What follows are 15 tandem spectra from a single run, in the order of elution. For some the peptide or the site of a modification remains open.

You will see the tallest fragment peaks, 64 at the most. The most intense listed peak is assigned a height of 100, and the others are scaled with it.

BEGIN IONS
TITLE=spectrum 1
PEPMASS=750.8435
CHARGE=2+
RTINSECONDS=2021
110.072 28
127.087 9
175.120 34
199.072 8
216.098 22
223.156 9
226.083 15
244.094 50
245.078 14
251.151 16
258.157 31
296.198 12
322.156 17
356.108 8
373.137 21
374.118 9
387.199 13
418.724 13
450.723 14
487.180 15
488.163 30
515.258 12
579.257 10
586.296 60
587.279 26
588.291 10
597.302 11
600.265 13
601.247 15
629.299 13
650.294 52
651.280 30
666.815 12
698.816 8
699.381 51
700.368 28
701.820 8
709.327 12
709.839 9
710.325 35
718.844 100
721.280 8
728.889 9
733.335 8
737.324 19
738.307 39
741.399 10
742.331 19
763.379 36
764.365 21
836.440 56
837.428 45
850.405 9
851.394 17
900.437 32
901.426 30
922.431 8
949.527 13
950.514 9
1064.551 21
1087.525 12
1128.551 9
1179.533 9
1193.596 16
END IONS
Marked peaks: 175.120 = y_1; 322.156 = y_2; 579.257 = y_4; 650.294 = y_5; 763.379 = y_6; 900.437 = y_7; 450.723 = y_7^2; 1128.551 = y_9; 629.299 = y_10^2; 244.094 = b_2; 373.137 = b_3; 488.163 = b_4; 601.247 = b_5; 738.307 = b_6; 851.394 = b_7; 922.431 = b_8; 1179.533 = b_10; 258.157 = y_2-CH4SO; 387.199 = y_3-CH4SO; 515.258 = y_4-CH4SO; 586.296 = y_5-CH4SO; 699.381 = y_6-CH4SO; 836.440 = y_7-CH4SO; 418.724 = y_7-CH4SO^2; 949.527 = y_8-CH4SO; 1064.551 = y_9-CH4SO; 1193.596 = y_10-CH4SO; 597.302 = y_10-CH4SO^2; 226.083 = b_2-H2O; 356.108 = b_3-NH3; 721.280 = b_6-NH3; 216.098 = a_2; 718.844 = prec-CH4SO^2; 742.331 = prec-NH3^2; 374.118 = internal-EEN(deam); 110.072 = imm. H
ID: NEEN(deam)LHIAQEM(ox)R
Probability: 98%
Other candidates: none
Calculated mass: 1499.6675 Da; Bond coverage: 9 of 11; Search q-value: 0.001; Observed mass: 1499.672 Da

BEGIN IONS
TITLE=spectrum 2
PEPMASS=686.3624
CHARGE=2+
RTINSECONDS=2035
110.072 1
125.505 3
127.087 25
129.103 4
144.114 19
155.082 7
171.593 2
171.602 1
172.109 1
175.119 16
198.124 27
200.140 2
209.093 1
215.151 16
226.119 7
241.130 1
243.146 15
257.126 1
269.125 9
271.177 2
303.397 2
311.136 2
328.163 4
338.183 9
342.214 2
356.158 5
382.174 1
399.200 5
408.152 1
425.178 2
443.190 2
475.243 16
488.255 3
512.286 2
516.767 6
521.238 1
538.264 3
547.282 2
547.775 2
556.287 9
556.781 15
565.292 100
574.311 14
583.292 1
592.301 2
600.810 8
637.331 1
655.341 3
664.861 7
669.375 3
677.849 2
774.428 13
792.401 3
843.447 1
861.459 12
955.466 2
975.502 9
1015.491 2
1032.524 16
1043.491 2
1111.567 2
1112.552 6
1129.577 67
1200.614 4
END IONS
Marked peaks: 175.119 = y_1; 338.183 = y_2; 475.243 = y_3; 574.311 = y_4; 774.428 = y_6; 861.459 = y_7; 975.502 = y_8; 488.255 = y_8^2; 1032.524 = y_9; 516.767 = y_9^2; 1129.577 = y_10; 565.292 = y_10^2; 1200.614 = y_11; 600.810 = y_11^2; 243.146 = b_2; 843.447 = y_7-H2O; 1015.491 = y_9-NH3; 1111.567 = y_10-H2O; 1112.552 = y_10-NH3; 556.287 = y_10-H2O^2; 556.781 = y_10-NH3^2; 592.301 = y_11-NH3^2; 226.119 = b_2-NH3; 144.114 = a_1; 215.151 = a_2; 677.849 = prec-NH3^2; 127.087 = internal-PG-CO; 155.082 = internal-PG; 269.125 = internal-PGN; 356.158 = internal-PGNS; 443.190 = internal-PGNSS; 110.072 = imm. H
ID: K(carb)APGNSSIVHYR
Probability: 65%
Other candidates: (carb)-KAPGNSSIVHYR (confidence 25%)
Protein: Large ribosomal subunit protein eL34 (rpl34e, Q6LZK0); Observed mass: 1370.710 Da

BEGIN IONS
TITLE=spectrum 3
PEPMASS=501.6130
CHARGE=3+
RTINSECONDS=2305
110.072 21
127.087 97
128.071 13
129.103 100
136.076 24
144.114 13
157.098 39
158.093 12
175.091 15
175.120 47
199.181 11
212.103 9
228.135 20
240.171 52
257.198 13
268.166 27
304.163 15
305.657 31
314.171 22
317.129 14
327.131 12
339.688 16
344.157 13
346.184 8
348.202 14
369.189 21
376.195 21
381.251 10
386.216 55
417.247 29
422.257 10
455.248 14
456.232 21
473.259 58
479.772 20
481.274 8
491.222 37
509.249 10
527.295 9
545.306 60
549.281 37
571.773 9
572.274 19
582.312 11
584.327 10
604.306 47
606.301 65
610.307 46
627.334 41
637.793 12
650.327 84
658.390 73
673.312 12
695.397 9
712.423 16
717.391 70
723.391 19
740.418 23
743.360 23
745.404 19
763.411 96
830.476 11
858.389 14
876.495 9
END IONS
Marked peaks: 175.120 = y_1; 386.216 = y_3; 549.281 = y_4; 650.327 = y_5; 763.411 = y_6; 876.495 = y_7; 456.232 = b_4; 627.334 = b_5; 314.171 = b_5^2; 740.418 = b_6; 158.093 = y_1-NH3; 369.189 = y_3-NH3; 745.404 = y_6-H2O; 610.307 = b_5-NH3; 305.657 = b_5-NH3^2; 723.391 = b_6-NH3; 712.423 = a_6; 136.076 = imm. Y
ID: RQGNK(carb)ILTYPNR
Probability: 90%
Other candidates: none
Calculated mass: 1501.8114 Da; Bond coverage: 7 of 11; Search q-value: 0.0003; Observed mass: 1501.817 Da

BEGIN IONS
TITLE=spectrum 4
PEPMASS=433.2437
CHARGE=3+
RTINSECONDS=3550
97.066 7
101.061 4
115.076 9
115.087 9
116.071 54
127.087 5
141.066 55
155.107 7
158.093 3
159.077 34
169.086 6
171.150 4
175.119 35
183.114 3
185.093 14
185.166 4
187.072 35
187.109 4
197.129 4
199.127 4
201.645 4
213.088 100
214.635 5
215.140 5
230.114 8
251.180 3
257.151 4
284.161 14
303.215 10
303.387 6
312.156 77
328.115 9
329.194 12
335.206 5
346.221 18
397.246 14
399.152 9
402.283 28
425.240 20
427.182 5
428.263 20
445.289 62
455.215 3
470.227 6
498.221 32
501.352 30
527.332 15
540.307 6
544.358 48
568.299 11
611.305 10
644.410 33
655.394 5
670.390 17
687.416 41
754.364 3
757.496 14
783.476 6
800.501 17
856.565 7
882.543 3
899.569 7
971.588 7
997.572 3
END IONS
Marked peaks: 175.119 = y_1; 303.215 = y_2; 402.283 = y_3; 201.645 = y_3^2; 501.352 = y_4; 251.180 = y_4^2; 687.416 = y_5; 800.501 = y_6; 899.569 = y_7; 187.072 = b_2; 399.152 = b_4; 498.221 = b_5; 611.305 = b_6; 158.093 = y_1-NH3; 670.390 = y_5-NH3; 335.206 = y_5-H2O^2; 783.476 = y_6-NH3; 882.543 = y_7-NH3; 997.572 = y_8-NH3; 159.077 = a_2; 470.227 = a_5; 312.156 = internal-PDV; 328.115 = internal-DPD; 425.240 = internal-PDVI; 427.182 = internal-DPDV
ID: ADPDVIE(cam)VVKR
Probability: 90%
Other candidates: none
Calculated mass: 1296.7038 Da; Bond coverage: 8 of 10; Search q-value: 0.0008; Observed mass: 1296.709 Da

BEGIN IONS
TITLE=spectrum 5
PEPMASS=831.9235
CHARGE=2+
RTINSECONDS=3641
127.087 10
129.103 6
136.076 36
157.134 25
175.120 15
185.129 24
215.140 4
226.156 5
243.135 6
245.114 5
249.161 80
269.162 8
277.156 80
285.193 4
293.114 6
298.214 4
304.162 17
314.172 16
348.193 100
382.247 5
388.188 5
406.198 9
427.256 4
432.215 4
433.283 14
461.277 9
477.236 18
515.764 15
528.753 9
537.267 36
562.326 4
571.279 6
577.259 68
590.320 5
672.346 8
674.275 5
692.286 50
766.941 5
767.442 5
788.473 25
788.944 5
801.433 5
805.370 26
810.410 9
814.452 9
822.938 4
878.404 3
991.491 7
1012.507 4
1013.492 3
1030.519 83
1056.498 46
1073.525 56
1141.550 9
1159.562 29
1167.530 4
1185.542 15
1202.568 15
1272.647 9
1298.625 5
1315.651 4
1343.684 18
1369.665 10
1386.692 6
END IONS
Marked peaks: none made
ID: no confident match
Observed mass: 1661.832 Da

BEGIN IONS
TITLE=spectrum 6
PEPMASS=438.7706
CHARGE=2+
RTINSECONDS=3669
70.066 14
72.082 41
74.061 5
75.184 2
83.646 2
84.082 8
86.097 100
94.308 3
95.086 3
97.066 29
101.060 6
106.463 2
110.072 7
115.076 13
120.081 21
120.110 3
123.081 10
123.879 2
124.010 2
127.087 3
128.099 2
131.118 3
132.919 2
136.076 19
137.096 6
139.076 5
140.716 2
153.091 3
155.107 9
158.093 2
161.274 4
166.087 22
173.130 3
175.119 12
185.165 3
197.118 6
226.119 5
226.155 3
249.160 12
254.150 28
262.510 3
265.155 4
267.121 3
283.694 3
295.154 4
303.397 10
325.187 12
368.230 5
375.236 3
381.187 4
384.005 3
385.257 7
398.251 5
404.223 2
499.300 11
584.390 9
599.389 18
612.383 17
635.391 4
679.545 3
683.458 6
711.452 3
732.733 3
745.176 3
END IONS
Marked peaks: none made
ID: no reliable match
Observed mass: 875.527 Da

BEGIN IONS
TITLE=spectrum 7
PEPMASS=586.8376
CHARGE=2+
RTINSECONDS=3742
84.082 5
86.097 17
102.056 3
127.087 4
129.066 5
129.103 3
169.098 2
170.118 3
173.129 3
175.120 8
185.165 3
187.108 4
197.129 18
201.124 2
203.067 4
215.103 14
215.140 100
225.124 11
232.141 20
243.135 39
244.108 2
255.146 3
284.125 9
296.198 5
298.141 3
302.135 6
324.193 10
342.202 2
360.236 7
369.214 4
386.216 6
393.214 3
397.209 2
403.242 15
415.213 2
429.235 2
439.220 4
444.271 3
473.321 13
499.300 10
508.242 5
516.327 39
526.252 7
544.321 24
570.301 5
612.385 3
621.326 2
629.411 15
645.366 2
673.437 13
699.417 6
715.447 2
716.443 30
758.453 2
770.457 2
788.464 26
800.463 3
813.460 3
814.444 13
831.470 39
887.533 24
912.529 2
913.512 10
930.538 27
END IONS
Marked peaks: 175.120 = y_1; 232.141 = y_2; 403.242 = y_3; 516.327 = y_4; 629.411 = y_5; 716.443 = y_6; 831.470 = y_7; 930.538 = y_8; 243.135 = b_2; 342.202 = b_3; 386.216 = y_3-NH3; 499.300 = y_4-NH3; 612.385 = y_5-NH3; 699.417 = y_6-NH3; 813.460 = y_7-H2O; 814.444 = y_7-NH3; 912.529 = y_8-H2O; 913.512 = y_8-NH3; 225.124 = b_2-H2O; 324.193 = b_3-H2O; 439.220 = b_4-H2O; 526.252 = b_5-H2O; 102.056 = a_1; 215.140 = a_2; 173.129 = internal-SI-CO; 187.108 = internal-VD-CO; 201.124 = internal-SI; 203.067 = internal-DS; 215.103 = internal-VD; 284.125 = internal-VDS-H2O; 302.135 = internal-VDS; 429.235 = internal-DSIL; 86.097 = imm. L/I
ID: EIVDSILK(carb)GR
Probability: 90%
Other candidates: none
Calculated mass: 1171.6561 Da; Bond coverage: 8 of 9; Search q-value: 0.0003; Protein: Isoleucine--tRNA ligase (ileS, Q6LX78); Observed mass: 1171.661 Da

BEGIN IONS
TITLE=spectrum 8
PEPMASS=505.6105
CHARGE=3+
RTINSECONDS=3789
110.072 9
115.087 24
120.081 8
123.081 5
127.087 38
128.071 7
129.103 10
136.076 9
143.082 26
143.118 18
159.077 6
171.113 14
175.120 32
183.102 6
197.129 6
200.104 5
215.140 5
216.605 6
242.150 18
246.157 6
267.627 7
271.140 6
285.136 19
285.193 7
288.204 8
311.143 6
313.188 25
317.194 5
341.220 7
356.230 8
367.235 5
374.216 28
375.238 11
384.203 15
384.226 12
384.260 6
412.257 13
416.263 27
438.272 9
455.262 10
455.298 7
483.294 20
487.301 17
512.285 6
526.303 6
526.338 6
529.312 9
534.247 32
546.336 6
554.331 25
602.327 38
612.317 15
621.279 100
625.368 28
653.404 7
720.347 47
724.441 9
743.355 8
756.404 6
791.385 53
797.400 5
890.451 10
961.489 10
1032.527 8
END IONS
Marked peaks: 175.120 = y_1; 246.157 = y_2; 317.194 = y_3; 374.216 = y_4; 534.247 = y_5; 267.627 = y_5^2; 621.279 = y_6; 311.143 = y_6^2; 720.347 = y_7; 791.385 = y_8; 890.451 = y_9; 961.489 = y_10; 1032.527 = y_11; 143.082 = b_2; 271.140 = b_4; 384.226 = b_5; 483.294 = b_6; 554.331 = b_7; 625.368 = b_8; 724.441 = b_9; 115.087 = a_2; 356.230 = a_5; 455.298 = a_6; 526.338 = a_7; 143.118 = internal-GL-CO; 171.113 = internal-GL; 200.104 = internal-AAG; 242.150 = internal-AGL; 313.188 = internal-AAGL; 341.220 = internal-AGLV
ID: AAAGLVAAVAVSC(cam)GAAR
Probability: 99%
Other candidates: none
Calculated mass: 1513.8035 Da; Bond coverage: 14 of 16; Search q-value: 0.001; Observed mass: 1513.810 Da

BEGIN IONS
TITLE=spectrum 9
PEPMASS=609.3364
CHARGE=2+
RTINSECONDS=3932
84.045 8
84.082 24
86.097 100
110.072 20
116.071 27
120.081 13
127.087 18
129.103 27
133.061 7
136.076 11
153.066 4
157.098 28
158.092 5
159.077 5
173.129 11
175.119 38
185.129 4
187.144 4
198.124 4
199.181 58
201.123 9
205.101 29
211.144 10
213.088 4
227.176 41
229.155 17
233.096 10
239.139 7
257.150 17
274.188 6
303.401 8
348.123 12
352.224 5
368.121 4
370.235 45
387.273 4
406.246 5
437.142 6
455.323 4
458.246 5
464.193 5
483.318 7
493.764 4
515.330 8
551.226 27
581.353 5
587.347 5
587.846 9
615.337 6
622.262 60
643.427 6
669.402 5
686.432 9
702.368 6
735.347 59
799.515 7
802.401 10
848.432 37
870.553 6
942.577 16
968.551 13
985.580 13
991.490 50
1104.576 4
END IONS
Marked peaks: 175.119 = y_1; 464.193 = y_3; 551.226 = y_4; 622.262 = y_5; 735.347 = y_6; 848.432 = y_7; 991.490 = y_8; 1104.576 = y_9; 227.176 = b_2; 370.235 = b_3; 483.318 = b_4; 158.092 = y_1-NH3; 352.224 = b_3-H2O; 199.181 = a_2; 455.323 = a_4; 159.077 = internal-AS; 185.129 = internal-LA; 229.155 = internal-IE(me)-CO; 239.139 = internal-IE(me)-H2O; 257.150 = internal-IE(me); 84.045 = imm. E-H2O; 86.097 = imm. L/I
ID: LIE(me)LLASC(cam)ER
Probability: 90%
Other candidates: none
Calculated mass: 1216.6486 Da; Bond coverage: 8 of 9; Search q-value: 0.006; Observed mass: 1216.658 Da

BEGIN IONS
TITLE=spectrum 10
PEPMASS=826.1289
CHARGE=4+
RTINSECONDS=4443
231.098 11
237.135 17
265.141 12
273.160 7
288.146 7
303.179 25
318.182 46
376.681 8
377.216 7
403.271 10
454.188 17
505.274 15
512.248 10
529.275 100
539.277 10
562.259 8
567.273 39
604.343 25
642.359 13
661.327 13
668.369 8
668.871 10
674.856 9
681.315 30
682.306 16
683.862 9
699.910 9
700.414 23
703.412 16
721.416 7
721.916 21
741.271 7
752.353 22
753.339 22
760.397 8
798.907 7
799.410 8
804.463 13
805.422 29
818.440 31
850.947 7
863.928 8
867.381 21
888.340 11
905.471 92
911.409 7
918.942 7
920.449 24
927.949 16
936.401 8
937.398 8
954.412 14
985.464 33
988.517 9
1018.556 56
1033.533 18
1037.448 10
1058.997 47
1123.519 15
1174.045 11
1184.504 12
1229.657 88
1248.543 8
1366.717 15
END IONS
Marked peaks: 303.179 = y_2; 529.275 = y_4; 265.141 = y_4^2; 642.359 = y_5; 805.422 = y_6; 920.449 = y_7; 1033.533 = y_8; 1229.657 = y_10; 1366.717 = y_11; 683.862 = y_11^2; 798.907 = y_13^2; 927.949 = y_15^2; 985.464 = y_16^2; 1058.997 = y_17^2; 1123.519 = y_18^2; 1174.045 = y_19^2; 237.135 = b_2; 454.188 = b_4; 567.273 = b_5; 681.315 = b_6; 752.353 = b_7; 376.681 = b_7^2; 867.381 = b_8; 954.412 = b_9; 1184.504 = b_11; 1248.543 = b_22^2; 512.248 = y_4-NH3; 674.856 = y_11-H2O^2; 918.942 = y_15-H2O^2; 936.401 = b_9-H2O; 1037.448 = b_10-H2O; 539.277 = a_5; 231.098 = internal-TE; 799.410 = y_13^2 M+1; 937.398 = b_9-H2O M+1
ID: HVC(cam)GLNAN(deam)STEFDEETEHPVIDYIPEQR as its M+1 isotope
Probability: 85%
Other candidates: something else (confidence 15%)
Calculated mass: 3299.4677 Da; Bond coverage: 20 of 27; Protein: CTP synthase (pyrG, Q6LYU4); Observed mass: 3300.486 Da (M+1 peak)

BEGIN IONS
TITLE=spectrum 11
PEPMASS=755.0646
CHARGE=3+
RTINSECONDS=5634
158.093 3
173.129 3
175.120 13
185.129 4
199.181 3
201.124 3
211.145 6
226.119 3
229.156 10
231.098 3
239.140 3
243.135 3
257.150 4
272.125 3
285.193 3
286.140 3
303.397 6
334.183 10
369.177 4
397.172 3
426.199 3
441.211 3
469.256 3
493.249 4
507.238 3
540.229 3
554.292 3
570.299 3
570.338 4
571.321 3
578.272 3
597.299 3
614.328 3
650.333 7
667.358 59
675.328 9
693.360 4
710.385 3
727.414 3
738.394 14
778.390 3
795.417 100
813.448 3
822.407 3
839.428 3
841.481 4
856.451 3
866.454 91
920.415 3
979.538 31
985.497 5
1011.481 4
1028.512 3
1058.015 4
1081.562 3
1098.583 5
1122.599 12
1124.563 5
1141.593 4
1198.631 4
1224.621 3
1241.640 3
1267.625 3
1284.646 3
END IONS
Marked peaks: 175.120 = y_1; 469.256 = y_3; 667.358 = y_5; 334.183 = y_5^2; 738.394 = y_6; 795.417 = y_7; 866.454 = y_8; 979.538 = y_9; 272.125 = b_3; 493.249 = b_8^2; 1284.646 = b_11; 158.093 = y_1-NH3; 650.333 = y_5-NH3; 778.390 = y_7-NH3; 185.129 = internal-IA; 226.119 = internal-GAP; 243.135 = internal-LE; 286.140 = internal-DGI
ID: GVDK(succ)KLEDGIEIAGAPTFFR
Probability: 45%
Other candidates: GVDKK(succ)LEDGIEIAGAPTFFR (confidence 40%)
Observed mass: 2262.172 Da

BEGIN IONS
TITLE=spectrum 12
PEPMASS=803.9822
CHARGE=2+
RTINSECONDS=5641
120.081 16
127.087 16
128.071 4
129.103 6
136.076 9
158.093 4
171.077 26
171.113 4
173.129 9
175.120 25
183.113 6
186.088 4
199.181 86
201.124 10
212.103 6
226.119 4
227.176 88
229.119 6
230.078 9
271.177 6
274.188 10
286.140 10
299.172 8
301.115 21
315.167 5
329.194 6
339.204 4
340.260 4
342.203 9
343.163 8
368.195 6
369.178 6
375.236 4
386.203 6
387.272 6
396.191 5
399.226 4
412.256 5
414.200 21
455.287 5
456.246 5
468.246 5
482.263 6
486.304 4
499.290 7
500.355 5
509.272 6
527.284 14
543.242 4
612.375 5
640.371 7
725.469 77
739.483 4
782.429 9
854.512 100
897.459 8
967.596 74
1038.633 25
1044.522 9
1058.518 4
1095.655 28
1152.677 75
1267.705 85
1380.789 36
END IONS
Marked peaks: none made
ID: unknown
Observed mass: 1605.950 Da

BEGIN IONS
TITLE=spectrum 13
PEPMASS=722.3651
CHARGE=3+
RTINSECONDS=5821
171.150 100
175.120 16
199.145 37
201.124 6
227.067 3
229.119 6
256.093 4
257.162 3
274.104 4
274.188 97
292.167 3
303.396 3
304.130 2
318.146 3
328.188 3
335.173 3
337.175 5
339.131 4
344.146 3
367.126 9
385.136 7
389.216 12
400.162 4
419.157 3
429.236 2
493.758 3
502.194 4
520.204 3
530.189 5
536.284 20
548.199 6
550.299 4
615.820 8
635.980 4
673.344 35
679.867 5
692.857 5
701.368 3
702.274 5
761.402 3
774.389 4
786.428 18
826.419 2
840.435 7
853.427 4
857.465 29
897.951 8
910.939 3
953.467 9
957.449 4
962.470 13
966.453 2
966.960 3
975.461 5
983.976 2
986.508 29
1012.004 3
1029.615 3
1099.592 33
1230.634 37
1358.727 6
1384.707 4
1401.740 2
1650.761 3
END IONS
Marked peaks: 175.120 = y_1; 274.188 = y_2; 389.216 = y_3; 536.284 = y_4; 673.344 = y_5; 337.175 = y_5^2; 786.428 = y_6; 857.465 = y_7; 429.236 = y_7^2; 986.508 = y_8; 493.758 = y_8^2; 1099.592 = y_9; 550.299 = y_9^2; 1230.634 = y_10; 615.820 = y_10^2; 1358.727 = y_11; 679.867 = y_11^2; 761.402 = y_12^2; 840.435 = y_14^2; 983.976 = y_16^2; 199.145 = b_2; 257.162 = y_2-NH3; 975.461 = y_16-NH3^2; 171.150 = a_2; 292.167 = internal-YK; 400.162 = internal-HFD
ID: VVE(co2)NGTYKMLEALHFDVR
Probability: 65%
Other candidates: something else (confidence 35%)
Observed mass: 2164.073 Da

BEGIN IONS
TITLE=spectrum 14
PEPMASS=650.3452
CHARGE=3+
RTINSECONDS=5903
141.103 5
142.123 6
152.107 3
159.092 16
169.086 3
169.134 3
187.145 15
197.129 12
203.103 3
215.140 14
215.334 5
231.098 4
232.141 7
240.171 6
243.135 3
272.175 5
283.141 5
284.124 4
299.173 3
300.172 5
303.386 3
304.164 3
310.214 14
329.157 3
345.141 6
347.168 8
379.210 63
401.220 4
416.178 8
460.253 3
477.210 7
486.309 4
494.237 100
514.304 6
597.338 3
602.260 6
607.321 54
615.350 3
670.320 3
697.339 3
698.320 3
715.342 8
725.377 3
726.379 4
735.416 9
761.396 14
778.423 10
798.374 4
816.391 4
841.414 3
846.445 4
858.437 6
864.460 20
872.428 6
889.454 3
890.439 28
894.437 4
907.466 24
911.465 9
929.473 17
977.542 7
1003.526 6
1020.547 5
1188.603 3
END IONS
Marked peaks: none made
ID: no confident match
Observed mass: 1948.014 Da

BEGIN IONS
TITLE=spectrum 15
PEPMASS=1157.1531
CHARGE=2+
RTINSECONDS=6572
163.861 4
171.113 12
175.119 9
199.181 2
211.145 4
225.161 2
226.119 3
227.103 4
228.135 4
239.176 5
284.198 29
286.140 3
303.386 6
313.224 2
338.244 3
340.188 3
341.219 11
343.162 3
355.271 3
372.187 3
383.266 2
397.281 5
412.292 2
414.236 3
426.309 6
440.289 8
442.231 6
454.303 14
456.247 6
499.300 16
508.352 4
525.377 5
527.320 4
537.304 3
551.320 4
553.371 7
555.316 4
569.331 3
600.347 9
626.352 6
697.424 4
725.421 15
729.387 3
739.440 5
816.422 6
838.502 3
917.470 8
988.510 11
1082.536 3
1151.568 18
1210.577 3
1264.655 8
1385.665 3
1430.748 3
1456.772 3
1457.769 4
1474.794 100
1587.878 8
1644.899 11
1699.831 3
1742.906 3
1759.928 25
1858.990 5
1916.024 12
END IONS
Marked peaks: 175.119 = y_1; 499.300 = y_4; 600.347 = y_5; 729.387 = y_6; 816.422 = y_7; 917.470 = y_8; 988.510 = y_9; 1151.568 = y_10; 1264.655 = y_11; 1474.794 = y_13; 1587.878 = y_14; 1644.899 = y_15; 1759.928 = y_16; 1858.990 = y_17; 1916.024 = y_18; 171.113 = b_2; 284.198 = b_3; 397.281 = b_4; 454.303 = b_5; 553.371 = b_6; 725.421 = b_8; 838.502 = b_9; 1456.772 = y_13-H2O; 1457.769 = y_13-NH3; 1742.906 = y_16-NH3; 426.309 = a_5; 525.377 = a_6; 697.424 = a_8; 211.145 = internal-IP; 228.135 = internal-LN; 286.140 = internal-N(deam)GI; 383.266 = internal-VLLG
ID: AVLLGVN(deam)GIPLIYATSETPLNR as its M+1 isotope
Probability: 90%
Other candidates: none
Calculated mass: 2311.2787 Da; Bond coverage: 17 of 21; Observed mass: 2312.292 Da (M+1 peak)

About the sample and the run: In terms of species, the sample is from Methanococcus maripaludis. Sample details: strain: JJ (DSM 2067); genome: CP026606; material: cells; medium: McSe medium. The digest was prepared with trypsin. Setup: Q Exactive, HCD.